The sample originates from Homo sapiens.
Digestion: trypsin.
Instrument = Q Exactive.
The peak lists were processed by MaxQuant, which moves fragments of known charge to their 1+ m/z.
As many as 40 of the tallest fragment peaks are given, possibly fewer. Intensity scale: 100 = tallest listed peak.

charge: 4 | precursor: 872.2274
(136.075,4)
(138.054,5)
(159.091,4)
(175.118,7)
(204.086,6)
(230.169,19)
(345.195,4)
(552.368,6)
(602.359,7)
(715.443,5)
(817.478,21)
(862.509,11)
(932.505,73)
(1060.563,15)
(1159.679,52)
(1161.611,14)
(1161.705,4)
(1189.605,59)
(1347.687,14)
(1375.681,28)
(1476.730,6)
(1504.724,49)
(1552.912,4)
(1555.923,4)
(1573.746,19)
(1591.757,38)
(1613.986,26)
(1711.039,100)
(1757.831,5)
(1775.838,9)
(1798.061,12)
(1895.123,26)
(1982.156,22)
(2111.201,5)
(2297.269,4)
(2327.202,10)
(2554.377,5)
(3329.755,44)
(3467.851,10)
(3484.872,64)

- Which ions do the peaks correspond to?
  y14 = 1711.039, b4 = 932.505, b6 = 1189.605, y11 = 1159.679, b8 = 1504.724, b9 = 1591.757, b7 = 1375.681, y13 = 1613.986, y16 = 1895.123, y17 = 1982.156, b3 = 817.478, b9-H2O = 1573.746, tag ion = 230.169, b5 = 1060.563, a7 = 1347.687, a6 = 1161.611, y15 = 1798.061, y8 = 862.509, b14 = 2327.202, b11 = 1775.838, y6 = 602.359, y1 = 175.118, int PPK[TMT6plex] = 552.368, a8 = 1476.730, y18 = 2111.201, b11-H2O = 1757.831, y7 = 715.443, y21 = 2554.377, b1 = 345.195, immonium W = 159.091, y19 = 2297.269

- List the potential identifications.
  1. [TMT6plex]-DK[TMT6plex]DDQEWESPSPPK[TMT6plex]PTVFISGVIAR, 0.99

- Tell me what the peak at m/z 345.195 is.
  What appears at m/z 345.195 is b1, namely the first residue (D), charge 1+.

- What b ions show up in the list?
  b1, b3, b4, b5, b6, b7, b8, b9, b11 and b14.